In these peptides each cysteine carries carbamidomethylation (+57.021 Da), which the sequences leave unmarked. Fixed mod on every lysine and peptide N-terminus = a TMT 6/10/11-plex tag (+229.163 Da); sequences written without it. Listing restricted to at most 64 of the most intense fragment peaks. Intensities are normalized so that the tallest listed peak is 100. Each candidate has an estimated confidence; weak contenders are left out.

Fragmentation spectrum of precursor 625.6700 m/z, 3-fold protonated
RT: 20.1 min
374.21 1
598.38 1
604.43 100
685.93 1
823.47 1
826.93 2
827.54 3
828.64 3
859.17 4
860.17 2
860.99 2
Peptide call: CKPM[+15.9949]SYEEK
Match probability: 90%
Mass error: -0.3 ppm; Share of listed intensity explained: 2%; Cleavages seen: 0 of 8; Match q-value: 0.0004; Source protein: Bromodomain-containing protein 4 (BRD4, O60885); Protein's organism: Homo sapiens; Measured neutral mass: 1873.988 Da; Stretches of unproven order: C1-K9
Fragment matches: b3-NH3 827.54

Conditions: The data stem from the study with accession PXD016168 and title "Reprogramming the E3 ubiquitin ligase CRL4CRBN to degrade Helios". Derived from Homo sapiens. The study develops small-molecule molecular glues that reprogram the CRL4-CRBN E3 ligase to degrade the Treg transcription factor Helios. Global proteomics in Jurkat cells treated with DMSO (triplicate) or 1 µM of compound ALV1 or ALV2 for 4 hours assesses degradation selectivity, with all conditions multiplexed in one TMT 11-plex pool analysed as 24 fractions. Sample details: run type: fraction series; strain: Jurkat; material: cells; health: T-cell acute lymphoblastic leukemia cell line; time: 4 hours; tmt channels: vehicle (DMSO) x3, ALV1 1 µM, ALV2 1 µM; fraction: 3. Protease for the digest: trypsin. Recorded with CID fragmentation (instrument: Orbitrap Fusion Lumos). Expect fragment mass errors of up to 0.5 m/z.